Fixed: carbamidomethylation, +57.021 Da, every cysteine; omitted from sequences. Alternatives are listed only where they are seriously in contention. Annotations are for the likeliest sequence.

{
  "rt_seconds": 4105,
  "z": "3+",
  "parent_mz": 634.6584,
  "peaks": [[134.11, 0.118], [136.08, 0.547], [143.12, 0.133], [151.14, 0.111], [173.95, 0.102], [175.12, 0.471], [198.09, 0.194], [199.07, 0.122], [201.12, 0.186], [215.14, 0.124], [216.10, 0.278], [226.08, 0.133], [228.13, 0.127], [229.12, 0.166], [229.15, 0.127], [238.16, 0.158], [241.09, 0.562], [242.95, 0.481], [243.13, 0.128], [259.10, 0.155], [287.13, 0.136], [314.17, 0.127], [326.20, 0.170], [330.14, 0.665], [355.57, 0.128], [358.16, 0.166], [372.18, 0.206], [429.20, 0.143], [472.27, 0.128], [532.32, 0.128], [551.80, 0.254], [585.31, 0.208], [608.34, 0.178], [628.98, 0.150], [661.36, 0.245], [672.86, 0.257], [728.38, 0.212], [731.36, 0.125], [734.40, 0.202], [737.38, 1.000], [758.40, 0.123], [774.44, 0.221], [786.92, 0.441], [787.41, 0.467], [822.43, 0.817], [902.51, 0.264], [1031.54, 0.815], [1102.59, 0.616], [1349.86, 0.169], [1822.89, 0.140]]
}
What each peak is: {"y(1)": 175.12, "internal VE-CO": 201.12, "internal EL-CO": 215.14, "internal VE": 229.12, "b(2)-H2O": 241.09, "internal EL": 243.13, "internal ELA": 314.17, "b(3)": 330.14, "internal VEE": 358.16, "internal EEL": 372.18, "b(4)": 429.20, "y(4)": 532.32, "y(9)++": 551.80, "y(10)++": 608.34, "parent-NH3+++": 628.98, "y(5)": 661.36, "y(11)++": 672.86, "y(12)-H2O++": 728.38, "y(12)++": 737.38, "y(6)": 774.44, "y(13)++": 786.92, "y(14)++": 822.43, "y(7)": 902.51, "y(8)": 1031.54, "y(9)": 1102.59}
Top hit: (+43.01)-SQAVEELAEQLEQTKR (prob. 0.99)
PTMs: carbamylation on the N-terminus
Calculated monoisotopic mass: 1900.9490 Da
Precursor mass error: +2.3 ppm
Observed mass: 1900.953 Da
Order not shown by the fragments: S1-Q2, Q13-K15

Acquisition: Source species: Homo sapiens. How were the ions fragmented? By HCD.